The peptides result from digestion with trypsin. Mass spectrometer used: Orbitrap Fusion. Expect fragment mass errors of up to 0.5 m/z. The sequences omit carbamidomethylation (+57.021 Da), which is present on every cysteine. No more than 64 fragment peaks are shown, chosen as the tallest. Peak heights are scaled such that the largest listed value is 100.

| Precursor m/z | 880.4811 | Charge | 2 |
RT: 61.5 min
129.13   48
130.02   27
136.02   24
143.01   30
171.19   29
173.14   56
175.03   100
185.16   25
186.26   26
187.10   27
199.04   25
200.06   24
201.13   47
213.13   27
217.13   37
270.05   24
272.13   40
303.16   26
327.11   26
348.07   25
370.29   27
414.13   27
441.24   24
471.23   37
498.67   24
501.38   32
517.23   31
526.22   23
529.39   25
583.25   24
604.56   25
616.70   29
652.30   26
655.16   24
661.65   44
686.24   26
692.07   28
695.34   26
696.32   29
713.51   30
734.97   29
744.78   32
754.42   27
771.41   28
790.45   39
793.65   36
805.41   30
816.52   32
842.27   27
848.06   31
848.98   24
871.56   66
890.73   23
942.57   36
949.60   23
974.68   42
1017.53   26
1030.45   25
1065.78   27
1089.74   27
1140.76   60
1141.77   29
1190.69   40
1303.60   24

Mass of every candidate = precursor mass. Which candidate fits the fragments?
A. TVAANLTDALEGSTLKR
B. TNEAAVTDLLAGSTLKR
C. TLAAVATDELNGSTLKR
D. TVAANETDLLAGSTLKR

A (TVAANLTDALEGSTLKR). Number of matched b and y ions: 15 for A, 6 for B, 7 for C and 11 for D.

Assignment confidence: confident
Assigned peaks: 175.03: y1; 871.56: prec-H2O^2+; 173.14: a2; 201.13: b2; 661.65: y6; 974.68: y9; 1190.69: y11; 272.13: b3; 790.45: y7; 793.65: b16^2+; 744.78: y14^2+; 517.23: y4; 1089.74: y10; 303.16: y2; 652.30: y12^2+; 604.56: y5; 1303.60: y12